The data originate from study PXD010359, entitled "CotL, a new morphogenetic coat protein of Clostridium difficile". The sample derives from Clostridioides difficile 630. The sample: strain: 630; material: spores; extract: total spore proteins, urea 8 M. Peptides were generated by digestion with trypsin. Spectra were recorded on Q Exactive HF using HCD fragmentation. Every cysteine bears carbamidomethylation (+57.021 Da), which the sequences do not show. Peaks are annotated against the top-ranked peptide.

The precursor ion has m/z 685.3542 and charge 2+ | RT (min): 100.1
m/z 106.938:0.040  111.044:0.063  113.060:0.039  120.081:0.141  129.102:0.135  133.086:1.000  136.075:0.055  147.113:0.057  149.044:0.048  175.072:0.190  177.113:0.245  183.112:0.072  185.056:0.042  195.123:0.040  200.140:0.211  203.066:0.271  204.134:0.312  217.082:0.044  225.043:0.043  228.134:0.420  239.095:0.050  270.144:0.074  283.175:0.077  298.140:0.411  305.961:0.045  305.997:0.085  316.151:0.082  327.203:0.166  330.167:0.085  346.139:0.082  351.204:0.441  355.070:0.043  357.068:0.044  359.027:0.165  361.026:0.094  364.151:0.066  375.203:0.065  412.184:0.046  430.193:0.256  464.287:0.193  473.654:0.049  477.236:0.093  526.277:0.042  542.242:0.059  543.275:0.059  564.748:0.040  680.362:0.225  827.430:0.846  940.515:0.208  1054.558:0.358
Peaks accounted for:
- y1, 147.113
- y2, 204.134
- y3, 351.204
- y4, 464.287
- y6, 680.362
- y7, 827.430
- y8, 940.515
- y9, 1054.558
- b2, 203.066
- b3, 316.151
- b4, 430.193
- b5, 543.275
- y1-H2O, 129.102
- b2-H2O, 185.056
- b3-H2O, 298.140
- b4-H2O, 412.184
- a2, 175.072
- IN-CO internal, 200.140
- SE internal, 217.082
- IN internal, 228.134
- SEL internal, 330.167
- FSE-H2O internal, 346.139
- FSE internal, 364.151
- NIF internal, 375.203
- IFSE internal, 477.236
- Imm-F, 120.081
Peptide candidates:
  DSINIFSELFGK | firm
Monoisotopic mass: 1368.6925 Da
Precursor mass error: +1.0 ppm
Explained intensity: 67%
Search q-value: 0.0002
Source protein: Peptidase, M1 family (CD630_36520, Q181Q6)
Location: 273-284
Species: Clostridioides difficile
Neutral mass: 1368.694 Da